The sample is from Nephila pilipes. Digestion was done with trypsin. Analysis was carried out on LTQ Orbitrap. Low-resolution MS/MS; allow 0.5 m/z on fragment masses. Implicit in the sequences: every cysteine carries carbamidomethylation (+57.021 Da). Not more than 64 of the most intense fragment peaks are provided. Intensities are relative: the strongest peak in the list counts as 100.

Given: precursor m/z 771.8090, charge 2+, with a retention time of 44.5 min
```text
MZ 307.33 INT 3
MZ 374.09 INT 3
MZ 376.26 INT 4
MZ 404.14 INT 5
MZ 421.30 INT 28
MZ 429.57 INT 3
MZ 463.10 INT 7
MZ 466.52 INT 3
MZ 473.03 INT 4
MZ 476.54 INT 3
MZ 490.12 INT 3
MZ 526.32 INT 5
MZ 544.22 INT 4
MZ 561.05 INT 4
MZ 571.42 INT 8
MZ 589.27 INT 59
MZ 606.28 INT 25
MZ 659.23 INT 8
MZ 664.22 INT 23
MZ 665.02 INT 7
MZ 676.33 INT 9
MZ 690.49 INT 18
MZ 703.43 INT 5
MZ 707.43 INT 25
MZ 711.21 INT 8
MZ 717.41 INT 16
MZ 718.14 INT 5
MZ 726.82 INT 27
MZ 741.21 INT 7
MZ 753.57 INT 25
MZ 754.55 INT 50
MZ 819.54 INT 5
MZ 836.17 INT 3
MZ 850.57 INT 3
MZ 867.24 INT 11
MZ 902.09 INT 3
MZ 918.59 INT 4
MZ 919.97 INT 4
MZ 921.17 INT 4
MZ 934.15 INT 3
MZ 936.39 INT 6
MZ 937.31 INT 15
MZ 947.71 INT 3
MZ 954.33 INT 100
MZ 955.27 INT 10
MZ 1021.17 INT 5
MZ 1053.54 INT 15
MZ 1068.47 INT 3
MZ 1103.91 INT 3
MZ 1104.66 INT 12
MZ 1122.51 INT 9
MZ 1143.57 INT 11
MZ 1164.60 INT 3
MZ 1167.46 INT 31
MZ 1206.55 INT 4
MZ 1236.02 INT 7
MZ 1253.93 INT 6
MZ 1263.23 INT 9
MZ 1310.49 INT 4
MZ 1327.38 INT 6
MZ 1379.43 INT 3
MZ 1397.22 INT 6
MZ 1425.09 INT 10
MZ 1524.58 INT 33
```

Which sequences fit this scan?
NTCNVSCTGQNCK
How sure: firm
Other candidates: none close

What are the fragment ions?
954.33 y(8), 589.27 b(5), 1167.46 y(10), 421.30 y(3), 707.43 y(6), 606.28 y(5), 664.22 y(11) 2+, 1053.54 y(9), 937.31 b(8), 867.24 y(7), 955.27 y(8) 13C, 1122.51 b(10), 676.33 b(6), 571.42 b(5)-H2O, 659.23 b(6)-NH3, 936.39 y(8)-H2O, 404.14 y(3)-NH3, 376.26 b(3), 1310.49 y(11)-NH3, 473.03 b(4)-NH3, 1379.43 b(12)-NH3, 836.17 b(7), 490.12 b(4), 307.33 y(2)

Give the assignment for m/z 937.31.
m/z 937.31 represents b(8), namely the first 8 residues (NTCNVSCT), charge 1+.

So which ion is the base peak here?
m/z 954.33: y(8), the last 8 residues (SCTGQNCK), charge 1+.

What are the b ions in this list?
b3, b4, b5, b6, b7, b8 and b10.

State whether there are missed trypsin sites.
It has none.